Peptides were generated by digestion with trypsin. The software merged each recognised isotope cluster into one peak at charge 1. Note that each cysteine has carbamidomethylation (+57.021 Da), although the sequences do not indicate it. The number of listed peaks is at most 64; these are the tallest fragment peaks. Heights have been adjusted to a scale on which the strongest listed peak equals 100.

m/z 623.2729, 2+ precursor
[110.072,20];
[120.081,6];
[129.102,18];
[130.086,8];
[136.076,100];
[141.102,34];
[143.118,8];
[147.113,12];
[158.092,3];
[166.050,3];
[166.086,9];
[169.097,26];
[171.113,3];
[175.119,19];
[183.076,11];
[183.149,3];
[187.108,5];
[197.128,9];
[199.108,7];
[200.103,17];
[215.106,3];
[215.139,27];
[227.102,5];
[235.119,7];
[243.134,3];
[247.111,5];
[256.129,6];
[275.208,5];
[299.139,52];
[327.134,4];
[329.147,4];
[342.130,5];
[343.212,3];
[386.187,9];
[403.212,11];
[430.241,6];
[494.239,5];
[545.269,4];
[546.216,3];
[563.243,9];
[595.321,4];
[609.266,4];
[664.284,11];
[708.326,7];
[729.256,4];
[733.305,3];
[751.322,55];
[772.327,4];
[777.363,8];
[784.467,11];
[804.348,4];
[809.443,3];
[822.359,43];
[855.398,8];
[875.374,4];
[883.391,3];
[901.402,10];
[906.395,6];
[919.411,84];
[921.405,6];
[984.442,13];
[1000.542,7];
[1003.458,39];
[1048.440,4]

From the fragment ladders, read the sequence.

The uncharged mass of the precursor at m/z 623.2729 (2+) is 1244.531 Da.

y series, read from the C-terminus, starting from water plus a proton (19.018):
y1 175.119: +156.101 = R
y3 403.212: +228.093 = a gap that may be D + L/I, or E + V, or M + P, or N + N (this step gives no order)
y4 563.243: +160.031 = C(+57.02)
y5 664.284: +101.041 = T
y6 751.322: +87.038 = S
y7 822.359: +71.037 = A
y8 919.411: +97.052 = P
Delta mass, final y ion to intact peptide (MH+): 326.13 = a gap consistent with Y + Y

These steps get as far as {326.13}PASTC{228.093}R, leaving the gaps open.

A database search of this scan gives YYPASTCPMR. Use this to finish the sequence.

326.13: YY, 326.127 by calculation
228.093: PM, 228.093 by calculation
Whole peptide: calculated 1244.532 Da, measured 1244.531.

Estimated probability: 99%
Fragment annotation: 136.076 = immonium Y | 919.411 = y8 | 751.322 = y6 | 299.139 = a2 | 822.359 = y7 | 141.102 = internal-PA-CO | 169.097 = internal-PA | 175.119 = y1 | 664.284 = y5 | 403.212 = y3 | 901.402 = y8-H2O | 563.243 = y4 | 386.187 = y3-NH3 | 256.129 = internal-PAS | 327.134 = b2 | 804.348 = y7-H2O | 158.092 = y1-NH3 | 733.305 = y6-H2O | 546.216 = y4-NH3